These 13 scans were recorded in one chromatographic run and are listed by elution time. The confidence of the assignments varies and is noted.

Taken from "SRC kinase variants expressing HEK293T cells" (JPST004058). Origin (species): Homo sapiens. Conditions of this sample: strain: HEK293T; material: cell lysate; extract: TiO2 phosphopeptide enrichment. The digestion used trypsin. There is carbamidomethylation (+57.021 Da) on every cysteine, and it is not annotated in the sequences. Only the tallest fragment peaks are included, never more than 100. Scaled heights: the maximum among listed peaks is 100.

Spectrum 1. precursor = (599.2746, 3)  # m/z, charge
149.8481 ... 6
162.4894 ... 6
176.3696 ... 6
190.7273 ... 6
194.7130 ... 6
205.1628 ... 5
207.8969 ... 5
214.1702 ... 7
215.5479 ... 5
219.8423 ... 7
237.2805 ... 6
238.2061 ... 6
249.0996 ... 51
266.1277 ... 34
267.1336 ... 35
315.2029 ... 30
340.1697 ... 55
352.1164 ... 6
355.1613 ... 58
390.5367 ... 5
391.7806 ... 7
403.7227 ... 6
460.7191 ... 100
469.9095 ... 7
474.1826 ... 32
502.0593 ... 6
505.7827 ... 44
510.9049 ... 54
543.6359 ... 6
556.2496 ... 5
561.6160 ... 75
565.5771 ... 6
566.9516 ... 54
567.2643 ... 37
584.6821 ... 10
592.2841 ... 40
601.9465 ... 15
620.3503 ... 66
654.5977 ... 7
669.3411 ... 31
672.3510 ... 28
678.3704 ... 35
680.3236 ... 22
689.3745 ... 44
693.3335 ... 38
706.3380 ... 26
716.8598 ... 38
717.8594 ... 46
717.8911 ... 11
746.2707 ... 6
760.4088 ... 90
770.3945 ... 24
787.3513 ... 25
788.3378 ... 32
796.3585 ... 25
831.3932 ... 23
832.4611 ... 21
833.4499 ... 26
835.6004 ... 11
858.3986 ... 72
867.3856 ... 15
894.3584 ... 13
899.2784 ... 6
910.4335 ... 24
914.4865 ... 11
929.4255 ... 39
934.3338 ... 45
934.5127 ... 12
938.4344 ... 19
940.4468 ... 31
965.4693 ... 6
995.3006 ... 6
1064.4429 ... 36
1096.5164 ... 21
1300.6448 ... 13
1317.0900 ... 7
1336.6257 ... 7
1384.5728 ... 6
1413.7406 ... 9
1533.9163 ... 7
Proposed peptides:
#1 HQPASASSTAAS[+79.9663]PAHPAK - very likely, 90%
Theoretical neutral mass: 1794.8050 Da; Source protein: E1A-binding protein p400 (EP400, Q96L91)
Annotated peaks: {"y3": 315.2029, "y6": 620.3503, "y7": 787.3513, "y9": 929.4255, "y16+++": 510.9049, "b2": 266.1277, "b6": 592.2841, "b10": 938.4344, "y7-H3PO4": 689.3745, "y8-H3PO4": 760.4088, "y16-H3PO4++": 716.8598, "b2-NH3": 249.0996, "b10-H2O++": 460.7191, "a10": 910.4335}

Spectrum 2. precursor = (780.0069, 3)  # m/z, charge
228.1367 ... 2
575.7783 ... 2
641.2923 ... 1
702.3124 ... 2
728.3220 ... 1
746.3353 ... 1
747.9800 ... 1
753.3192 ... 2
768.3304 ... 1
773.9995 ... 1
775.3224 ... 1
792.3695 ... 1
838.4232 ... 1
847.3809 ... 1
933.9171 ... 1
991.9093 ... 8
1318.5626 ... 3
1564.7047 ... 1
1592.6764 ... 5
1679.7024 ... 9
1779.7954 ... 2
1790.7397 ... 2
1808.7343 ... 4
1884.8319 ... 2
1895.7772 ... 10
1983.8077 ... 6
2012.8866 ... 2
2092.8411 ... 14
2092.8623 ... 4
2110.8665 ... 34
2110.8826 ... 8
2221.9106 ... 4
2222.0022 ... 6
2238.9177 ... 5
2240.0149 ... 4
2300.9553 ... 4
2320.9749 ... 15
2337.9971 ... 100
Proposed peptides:
#1 VQQSSESSTSS[+79.9663]PSQHEATPGAR - toss-up, 60%
#2 VQQSSESSTS[+79.9663]SPSQHEATPGAR - long shot, 15%
#3 VQQSSESST[+79.9663]SSPSQHEATPGAR - long shot, 15%
The site of the modification is ambiguous.
Annotated peaks for the leading candidate: {"y8": 838.4232, "y11++": 575.7783, "y14++": 753.3192, "y15": 1592.6764, "y16": 1679.7024, "y17": 1808.7343, "y18": 1895.7772, "y19++": 991.9093, "y20": 2110.8665, "y21": 2238.9177, "b2": 228.1367, "b7": 746.3353, "b20": 2092.8411, "y17-H2O": 1790.7397, "y19-H3PO4": 1884.8319, "y20-H3PO4": 2012.8866, "y20-H2O": 2092.8623, "y21-NH3": 2221.9106, "b6-H2O": 641.2923, "b7-H2O": 728.3220, "precursor-H2O+++": 773.9995, "precursor": 2337.9971}

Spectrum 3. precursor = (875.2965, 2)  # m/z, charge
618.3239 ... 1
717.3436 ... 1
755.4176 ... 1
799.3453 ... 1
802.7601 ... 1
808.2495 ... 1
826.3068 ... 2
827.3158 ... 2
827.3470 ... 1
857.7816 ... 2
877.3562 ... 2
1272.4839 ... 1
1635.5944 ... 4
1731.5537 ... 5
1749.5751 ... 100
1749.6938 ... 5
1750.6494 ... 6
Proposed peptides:
#1 YY[+79.9663]CTS[+79.9663]CHNVTER - long shot, 30%
#2 YY[+79.9663]CT[+79.9663]SCHNVTER - long shot, 10%
#3 Y[+79.9663]YCTS[+79.9663]CHNVTER - long shot, 5%
#4 none of these - toss-up, 55%
The site of the modification is ambiguous.
Annotated peaks for the leading candidate: {"y5": 618.3239, "precursor-H3PO4++": 826.3068, "precursor": 1749.5751}

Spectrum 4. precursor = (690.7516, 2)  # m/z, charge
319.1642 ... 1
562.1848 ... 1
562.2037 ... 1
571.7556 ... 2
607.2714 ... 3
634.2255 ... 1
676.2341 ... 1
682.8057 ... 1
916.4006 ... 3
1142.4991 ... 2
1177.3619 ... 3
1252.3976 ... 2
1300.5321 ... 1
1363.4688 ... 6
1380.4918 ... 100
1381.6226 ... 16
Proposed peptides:
#1 KFY[+79.9663]DANY[+79.9663]DGK - very likely, 90%
Theoretical neutral mass: 1379.4836 Da; Source protein: Microtubule-associated protein RP/EB family member 2 (MAPRE2, Q15555)
Annotated peaks: {"y3": 319.1642, "y4": 562.1848, "y5": 676.2341, "y9": 1252.3976, "b4": 634.2255, "b8": 1177.3619, "precursor": 1380.4918}

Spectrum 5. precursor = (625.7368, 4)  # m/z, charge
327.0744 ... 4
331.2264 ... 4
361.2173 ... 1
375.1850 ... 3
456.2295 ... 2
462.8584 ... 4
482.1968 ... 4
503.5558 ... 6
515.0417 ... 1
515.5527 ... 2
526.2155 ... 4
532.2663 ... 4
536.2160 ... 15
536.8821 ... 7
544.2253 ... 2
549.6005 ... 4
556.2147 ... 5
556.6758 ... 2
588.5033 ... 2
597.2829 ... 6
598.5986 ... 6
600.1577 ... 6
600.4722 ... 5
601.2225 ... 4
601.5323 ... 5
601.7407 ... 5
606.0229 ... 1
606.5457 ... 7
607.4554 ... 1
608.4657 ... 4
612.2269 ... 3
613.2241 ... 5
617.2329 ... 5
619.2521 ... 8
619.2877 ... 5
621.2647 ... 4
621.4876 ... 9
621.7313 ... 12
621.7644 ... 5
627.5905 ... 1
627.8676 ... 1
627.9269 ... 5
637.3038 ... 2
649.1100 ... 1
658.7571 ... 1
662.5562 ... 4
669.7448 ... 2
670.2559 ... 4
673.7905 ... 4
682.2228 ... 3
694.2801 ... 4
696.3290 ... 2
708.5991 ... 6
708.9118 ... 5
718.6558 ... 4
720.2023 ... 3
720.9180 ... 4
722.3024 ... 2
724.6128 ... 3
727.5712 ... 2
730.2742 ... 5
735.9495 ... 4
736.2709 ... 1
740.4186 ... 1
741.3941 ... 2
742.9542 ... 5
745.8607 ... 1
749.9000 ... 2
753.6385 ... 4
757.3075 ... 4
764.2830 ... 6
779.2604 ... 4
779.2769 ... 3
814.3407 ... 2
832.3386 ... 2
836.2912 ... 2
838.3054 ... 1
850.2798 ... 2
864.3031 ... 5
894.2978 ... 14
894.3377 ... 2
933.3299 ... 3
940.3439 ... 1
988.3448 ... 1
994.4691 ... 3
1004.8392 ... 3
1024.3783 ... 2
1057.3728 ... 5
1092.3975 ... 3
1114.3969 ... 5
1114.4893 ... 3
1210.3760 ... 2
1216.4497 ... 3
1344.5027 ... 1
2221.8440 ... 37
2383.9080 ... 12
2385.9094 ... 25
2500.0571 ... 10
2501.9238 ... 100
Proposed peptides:
#1 DY[+79.9663]TYRDYGHSSSRDDY[+79.9663]PSR - long shot, 15%
#2 DY[+79.9663]TYRDYGHSSSRDDYPS[+79.9663]R - long shot, 10%
#3 DYTY[+79.9663]RDYGHSSSRDDY[+79.9663]PSR - long shot, 10%
#4 DY[+79.9663]TYRDYGHSSS[+79.9663]RDDYPSR - long shot, 10%
#5 none of these - toss-up, 55%
The site of the modification is ambiguous.
Annotated peaks for the leading candidate: {"y11+++": 462.8584, "y13+++": 536.2160, "b5": 779.2769, "b6": 894.2978, "b7": 1057.3728, "b8": 1114.3969, "b10++": 669.7448, "b9-H2O++": 617.2329, "precursor-NH3++++": 621.4876}

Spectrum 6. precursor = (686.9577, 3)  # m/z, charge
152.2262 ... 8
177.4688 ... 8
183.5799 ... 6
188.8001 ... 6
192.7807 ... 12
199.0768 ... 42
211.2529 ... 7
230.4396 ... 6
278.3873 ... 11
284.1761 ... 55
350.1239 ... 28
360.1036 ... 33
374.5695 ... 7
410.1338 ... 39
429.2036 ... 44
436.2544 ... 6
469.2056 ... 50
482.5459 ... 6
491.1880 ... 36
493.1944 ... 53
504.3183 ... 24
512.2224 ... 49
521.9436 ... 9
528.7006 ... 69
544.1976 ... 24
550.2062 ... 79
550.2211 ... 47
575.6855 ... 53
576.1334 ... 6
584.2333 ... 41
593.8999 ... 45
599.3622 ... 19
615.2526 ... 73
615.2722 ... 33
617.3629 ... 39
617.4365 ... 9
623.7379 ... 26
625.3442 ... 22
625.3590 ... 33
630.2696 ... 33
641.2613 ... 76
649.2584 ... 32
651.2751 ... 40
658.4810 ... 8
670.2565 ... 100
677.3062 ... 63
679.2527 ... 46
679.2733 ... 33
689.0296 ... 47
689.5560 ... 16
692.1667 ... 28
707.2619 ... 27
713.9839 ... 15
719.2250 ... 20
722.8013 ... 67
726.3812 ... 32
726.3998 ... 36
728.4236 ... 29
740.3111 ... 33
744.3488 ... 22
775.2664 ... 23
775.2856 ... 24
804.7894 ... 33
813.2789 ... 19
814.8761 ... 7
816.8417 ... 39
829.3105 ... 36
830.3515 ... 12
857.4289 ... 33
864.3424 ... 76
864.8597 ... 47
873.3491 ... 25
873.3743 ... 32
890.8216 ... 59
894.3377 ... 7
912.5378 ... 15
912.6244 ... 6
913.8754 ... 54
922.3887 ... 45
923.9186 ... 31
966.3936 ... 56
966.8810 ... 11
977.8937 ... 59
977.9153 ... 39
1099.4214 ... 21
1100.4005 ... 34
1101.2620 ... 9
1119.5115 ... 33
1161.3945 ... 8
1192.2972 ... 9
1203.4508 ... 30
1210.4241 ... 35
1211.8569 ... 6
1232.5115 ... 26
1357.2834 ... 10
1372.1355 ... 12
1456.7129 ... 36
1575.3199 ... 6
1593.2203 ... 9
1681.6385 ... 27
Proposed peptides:
#1 SQVNGEAGSY[+79.9663]EMTNQHVK - very likely, 90%
Theoretical neutral mass: 2057.8514 Da; Source protein: CTD small phosphatase-like protein 2 (CTDSPL2, Q05D32)
Annotated peaks: {"y5": 625.3442, "y6": 726.3812, "y7": 857.4289, "y9++": 615.2526, "y12++": 722.8013, "y16++": 922.3887, "b4": 429.2036, "b6": 615.2722, "b9": 830.3515, "y15-NH3++": 864.3424, "y16-NH3++": 913.8754, "y17-NH3++": 977.8937, "b5-NH3": 469.2056}

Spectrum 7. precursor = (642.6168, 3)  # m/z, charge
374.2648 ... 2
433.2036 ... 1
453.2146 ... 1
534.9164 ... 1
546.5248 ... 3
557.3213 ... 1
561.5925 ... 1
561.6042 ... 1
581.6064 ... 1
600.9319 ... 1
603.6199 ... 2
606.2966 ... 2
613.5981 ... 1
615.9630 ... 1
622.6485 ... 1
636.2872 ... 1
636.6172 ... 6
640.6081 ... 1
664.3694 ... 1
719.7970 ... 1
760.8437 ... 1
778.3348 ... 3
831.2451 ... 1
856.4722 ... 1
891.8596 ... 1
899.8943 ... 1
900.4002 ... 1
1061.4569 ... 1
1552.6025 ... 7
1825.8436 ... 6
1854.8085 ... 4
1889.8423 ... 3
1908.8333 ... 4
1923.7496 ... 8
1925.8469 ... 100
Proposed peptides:
#1 AGDKPHMQTY[+79.9663]EVDLNK - very likely, 85%
#2 none of these - long shot, 15%
Theoretical neutral mass: 1924.8390 Da; Source protein: Succinate dehydrogenase [ubiquinone] iron-sulfur subunit, mitochondrial (SDHB, P21912)
Annotated peaks: {"y8": 1061.4569, "y13+++": 561.5925, "y15": 1854.8085, "b6": 606.2966, "b8++": 433.2036, "b13": 1552.6025, "precursor-H2O+++": 636.6172, "precursor": 1925.8469}

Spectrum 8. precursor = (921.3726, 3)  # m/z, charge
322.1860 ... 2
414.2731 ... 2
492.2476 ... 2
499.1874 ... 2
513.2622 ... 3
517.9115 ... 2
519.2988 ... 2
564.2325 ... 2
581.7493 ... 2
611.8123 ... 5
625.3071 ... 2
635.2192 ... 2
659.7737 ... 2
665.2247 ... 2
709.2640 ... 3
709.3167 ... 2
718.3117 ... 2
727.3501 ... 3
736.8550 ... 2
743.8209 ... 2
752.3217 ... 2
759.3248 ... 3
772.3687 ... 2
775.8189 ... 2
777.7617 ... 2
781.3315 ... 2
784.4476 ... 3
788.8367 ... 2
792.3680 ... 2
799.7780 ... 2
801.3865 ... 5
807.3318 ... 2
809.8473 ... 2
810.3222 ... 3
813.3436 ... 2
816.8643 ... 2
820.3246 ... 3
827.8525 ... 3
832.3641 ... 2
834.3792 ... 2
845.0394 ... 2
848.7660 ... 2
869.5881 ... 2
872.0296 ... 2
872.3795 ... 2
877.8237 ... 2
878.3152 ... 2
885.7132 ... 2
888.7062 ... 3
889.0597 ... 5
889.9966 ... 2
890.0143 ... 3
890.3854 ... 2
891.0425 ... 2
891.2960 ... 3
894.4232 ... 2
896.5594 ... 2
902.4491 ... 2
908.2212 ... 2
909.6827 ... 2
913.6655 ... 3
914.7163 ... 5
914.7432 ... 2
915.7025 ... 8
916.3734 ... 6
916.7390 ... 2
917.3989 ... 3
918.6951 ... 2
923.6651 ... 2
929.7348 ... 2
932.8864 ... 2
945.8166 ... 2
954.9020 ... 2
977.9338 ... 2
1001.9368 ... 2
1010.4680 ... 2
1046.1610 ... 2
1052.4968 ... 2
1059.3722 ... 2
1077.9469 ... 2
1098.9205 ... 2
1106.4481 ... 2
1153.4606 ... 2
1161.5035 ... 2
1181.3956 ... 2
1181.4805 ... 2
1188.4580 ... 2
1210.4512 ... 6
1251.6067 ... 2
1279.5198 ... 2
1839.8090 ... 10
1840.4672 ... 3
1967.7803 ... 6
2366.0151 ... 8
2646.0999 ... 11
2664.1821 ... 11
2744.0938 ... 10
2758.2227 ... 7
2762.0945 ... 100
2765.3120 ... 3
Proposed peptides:
#1 RQPMPSPSEGS[+79.9663]LSS[+79.9663]GGMDQGSDAPAR - long shot, 30%
#2 RQPMPSPSEGS[+79.9663]LS[+79.9663]SGGMDQGSDAPAR - long shot, 25%
#3 RQPMPS[+79.9663]PSEGSLSS[+79.9663]GGMDQGSDAPAR - long shot, 10%
#4 RQPMPS[+79.9663]PSEGSLS[+79.9663]SGGMDQGSDAPAR - long shot, 10%
#5 none of these - long shot, 25%
The site of the modification is ambiguous.
Annotated peaks for the leading candidate: {"y8": 801.3865, "y12": 1161.5035, "b4": 513.2622, "b9": 1010.4680, "b23++": 1210.4512, "y20-H3PO4": 1967.7803, "b12-H3PO4++": 625.3071, "b14-H3PO4++": 752.3217, "precursor-H3PO4+++": 888.7062, "precursor-NH3+++": 915.7025, "precursor": 2762.0945}

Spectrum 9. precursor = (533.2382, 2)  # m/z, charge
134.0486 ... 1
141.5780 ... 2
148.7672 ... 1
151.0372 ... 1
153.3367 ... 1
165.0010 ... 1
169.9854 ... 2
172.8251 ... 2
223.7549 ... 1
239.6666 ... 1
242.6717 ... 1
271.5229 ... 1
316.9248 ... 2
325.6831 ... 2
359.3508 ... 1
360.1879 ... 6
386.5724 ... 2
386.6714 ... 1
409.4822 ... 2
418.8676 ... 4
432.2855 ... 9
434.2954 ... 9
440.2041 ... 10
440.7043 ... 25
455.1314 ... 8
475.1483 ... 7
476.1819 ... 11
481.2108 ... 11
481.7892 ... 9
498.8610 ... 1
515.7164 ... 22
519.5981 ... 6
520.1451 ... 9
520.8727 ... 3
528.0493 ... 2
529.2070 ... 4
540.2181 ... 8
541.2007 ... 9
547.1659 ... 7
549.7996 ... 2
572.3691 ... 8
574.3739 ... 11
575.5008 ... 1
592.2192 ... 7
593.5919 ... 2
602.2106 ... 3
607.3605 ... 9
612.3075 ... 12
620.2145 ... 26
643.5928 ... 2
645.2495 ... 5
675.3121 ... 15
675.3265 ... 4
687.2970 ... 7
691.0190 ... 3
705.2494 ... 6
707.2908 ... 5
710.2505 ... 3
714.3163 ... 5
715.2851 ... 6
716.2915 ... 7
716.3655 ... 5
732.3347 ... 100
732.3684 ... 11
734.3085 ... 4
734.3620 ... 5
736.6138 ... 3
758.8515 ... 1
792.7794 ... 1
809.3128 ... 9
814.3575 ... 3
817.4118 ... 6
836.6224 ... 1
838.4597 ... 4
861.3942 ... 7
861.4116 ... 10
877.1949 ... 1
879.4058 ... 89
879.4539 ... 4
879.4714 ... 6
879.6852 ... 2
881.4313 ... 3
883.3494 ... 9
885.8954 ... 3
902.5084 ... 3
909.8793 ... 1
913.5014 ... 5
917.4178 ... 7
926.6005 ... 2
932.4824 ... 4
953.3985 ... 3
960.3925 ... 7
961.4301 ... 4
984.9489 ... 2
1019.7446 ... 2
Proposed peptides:
#1 DAFGY[+79.9663]ATLK - very likely, 95%
Theoretical neutral mass: 1064.4580 Da; Source protein: Rapamycin-insensitive companion of mTOR (RICTOR, Q6R327)
Annotated peaks: {"y4": 432.2855, "y5": 675.3121, "y6": 732.3347, "y7": 879.4058, "y7++": 440.2041, "y6-H2O": 714.3163, "y7-H2O": 861.3942, "internal Y[+79.9663]ATL": 529.2070}

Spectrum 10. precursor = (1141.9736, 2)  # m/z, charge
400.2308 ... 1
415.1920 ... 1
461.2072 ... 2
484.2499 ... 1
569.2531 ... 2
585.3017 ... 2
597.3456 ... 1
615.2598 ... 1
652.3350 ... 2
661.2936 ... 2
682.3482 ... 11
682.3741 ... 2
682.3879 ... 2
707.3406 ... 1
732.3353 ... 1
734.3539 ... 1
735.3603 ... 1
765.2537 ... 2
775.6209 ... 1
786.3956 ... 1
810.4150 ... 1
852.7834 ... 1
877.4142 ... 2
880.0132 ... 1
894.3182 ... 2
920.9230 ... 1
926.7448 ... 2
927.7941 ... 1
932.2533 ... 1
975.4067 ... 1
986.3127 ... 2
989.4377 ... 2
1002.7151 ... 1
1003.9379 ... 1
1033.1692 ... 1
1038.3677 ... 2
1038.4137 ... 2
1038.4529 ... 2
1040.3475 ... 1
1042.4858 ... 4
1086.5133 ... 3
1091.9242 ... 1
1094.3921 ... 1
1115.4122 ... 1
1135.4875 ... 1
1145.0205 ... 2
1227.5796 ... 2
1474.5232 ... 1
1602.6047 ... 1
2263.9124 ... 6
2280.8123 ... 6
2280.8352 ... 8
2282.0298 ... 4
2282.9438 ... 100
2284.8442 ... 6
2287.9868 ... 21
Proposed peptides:
#1 YNSLDGY[+79.9663]YSVACQPPSEPR - long shot, 30%
#2 YNSLDGYY[+79.9663]SVACQPPSEPR - long shot, 25%
#3 none of these - toss-up, 45%
The site of the modification is ambiguous.
Annotated peaks for the leading candidate: {"y5": 585.3017, "y6": 682.3482, "y7": 810.4150, "y11": 1227.5796, "b4-NH3": 461.2072, "b8-H2O": 1038.3677, "precursor": 2282.9438}

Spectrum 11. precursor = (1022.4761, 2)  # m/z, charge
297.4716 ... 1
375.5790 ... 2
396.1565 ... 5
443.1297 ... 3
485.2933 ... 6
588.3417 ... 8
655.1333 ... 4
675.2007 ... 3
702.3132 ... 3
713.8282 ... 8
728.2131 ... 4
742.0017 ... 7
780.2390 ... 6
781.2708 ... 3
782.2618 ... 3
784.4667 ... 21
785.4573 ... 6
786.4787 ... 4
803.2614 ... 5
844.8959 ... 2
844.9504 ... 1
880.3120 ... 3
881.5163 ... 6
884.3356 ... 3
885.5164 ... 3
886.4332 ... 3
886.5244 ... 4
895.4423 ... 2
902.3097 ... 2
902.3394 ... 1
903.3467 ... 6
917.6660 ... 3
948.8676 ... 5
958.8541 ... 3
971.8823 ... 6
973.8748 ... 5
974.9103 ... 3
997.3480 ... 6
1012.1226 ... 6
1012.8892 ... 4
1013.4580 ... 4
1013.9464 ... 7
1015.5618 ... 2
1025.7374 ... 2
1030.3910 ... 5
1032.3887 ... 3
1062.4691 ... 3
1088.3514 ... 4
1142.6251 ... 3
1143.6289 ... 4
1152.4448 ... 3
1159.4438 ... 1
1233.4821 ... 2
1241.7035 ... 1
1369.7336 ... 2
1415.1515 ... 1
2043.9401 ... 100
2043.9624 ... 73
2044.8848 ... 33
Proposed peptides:
#1 DGTSAY[+79.9663]QVQETPVSQVVR - likely, 80%
#2 DGTS[+79.9663]AYQVQETPVSQVVR - long shot, 5%
The site of the modification is ambiguous.
Source protein: NEDD4-binding protein 2 (N4BP2, Q86UW6)
Annotated peaks for the leading candidate: {"y5": 588.3417, "y7": 784.4667, "y8": 885.5164, "y10": 1142.6251, "y11": 1241.7035, "y12": 1369.7336, "b6": 675.2007, "b7": 803.2614, "b8": 902.3394, "b9": 1030.3910, "b10": 1159.4438, "b8-H2O": 884.3356, "precursor-H2O++": 1013.4580, "precursor-NH3++": 1013.9464, "precursor": 2043.9401, "y10 M+1": 1143.6289}

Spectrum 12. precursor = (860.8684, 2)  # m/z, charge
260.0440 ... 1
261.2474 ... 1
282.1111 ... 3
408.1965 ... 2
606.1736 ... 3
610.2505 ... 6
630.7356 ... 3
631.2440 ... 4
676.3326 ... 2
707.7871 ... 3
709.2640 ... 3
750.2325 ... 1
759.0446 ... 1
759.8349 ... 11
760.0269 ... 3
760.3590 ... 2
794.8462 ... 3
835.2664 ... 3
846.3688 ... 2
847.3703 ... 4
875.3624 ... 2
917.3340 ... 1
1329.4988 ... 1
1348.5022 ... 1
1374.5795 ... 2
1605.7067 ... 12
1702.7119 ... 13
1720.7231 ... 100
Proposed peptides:
#1 DSPFYQHY[+79.9663]DLDLK - very likely, 90%
Theoretical neutral mass: 1719.7182 Da; Source protein: Ribosomal protein S6 kinase alpha-5 (RPS6KA5, O75582)
Annotated peaks: {"y6": 846.3688, "y11++": 759.8349, "y12": 1605.7067, "b5": 610.2505, "b7": 875.3624, "y12-NH3++": 794.8462, "b3-H2O": 282.1111, "b10-NH3": 1329.4988, "a7": 847.3703, "precursor": 1720.7231}

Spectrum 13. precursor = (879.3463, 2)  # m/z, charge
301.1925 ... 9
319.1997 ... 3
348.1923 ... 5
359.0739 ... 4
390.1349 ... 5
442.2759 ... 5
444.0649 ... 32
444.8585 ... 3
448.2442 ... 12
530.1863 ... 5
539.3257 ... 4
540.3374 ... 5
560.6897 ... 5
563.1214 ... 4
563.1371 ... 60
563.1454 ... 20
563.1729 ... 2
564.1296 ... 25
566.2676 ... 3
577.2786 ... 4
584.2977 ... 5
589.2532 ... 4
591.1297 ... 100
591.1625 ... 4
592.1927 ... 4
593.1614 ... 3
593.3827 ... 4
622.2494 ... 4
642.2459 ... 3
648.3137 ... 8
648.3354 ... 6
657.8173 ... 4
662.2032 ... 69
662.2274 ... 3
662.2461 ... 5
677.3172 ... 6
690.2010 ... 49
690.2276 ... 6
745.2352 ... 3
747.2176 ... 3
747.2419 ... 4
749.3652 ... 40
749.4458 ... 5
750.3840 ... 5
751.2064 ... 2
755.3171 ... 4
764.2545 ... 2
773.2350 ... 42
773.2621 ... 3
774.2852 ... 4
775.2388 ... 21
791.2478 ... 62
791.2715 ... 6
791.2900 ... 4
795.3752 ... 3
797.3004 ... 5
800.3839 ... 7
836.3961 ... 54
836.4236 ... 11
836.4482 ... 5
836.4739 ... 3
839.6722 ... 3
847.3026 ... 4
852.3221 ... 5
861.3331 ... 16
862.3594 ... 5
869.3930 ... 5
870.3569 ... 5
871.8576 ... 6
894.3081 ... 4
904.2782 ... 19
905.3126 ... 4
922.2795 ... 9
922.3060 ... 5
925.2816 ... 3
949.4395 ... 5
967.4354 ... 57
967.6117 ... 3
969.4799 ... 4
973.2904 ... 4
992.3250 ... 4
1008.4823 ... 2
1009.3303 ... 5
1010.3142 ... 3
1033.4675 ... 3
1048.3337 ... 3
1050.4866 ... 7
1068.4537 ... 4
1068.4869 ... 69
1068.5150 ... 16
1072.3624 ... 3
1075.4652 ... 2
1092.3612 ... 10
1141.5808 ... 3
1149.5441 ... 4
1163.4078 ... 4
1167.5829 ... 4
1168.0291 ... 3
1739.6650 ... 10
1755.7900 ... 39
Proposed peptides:
#1 S[+79.9663]ELIS[+79.9663]CIENGNYAK - toss-up, 60%
#2 none of these - toss-up, 40%
Annotated peaks: {"y7": 795.3752, "y9": 1068.4869, "b5": 690.2276, "b8": 1092.3612, "y9-H2O": 1050.4866, "precursor-H2O++": 870.3569}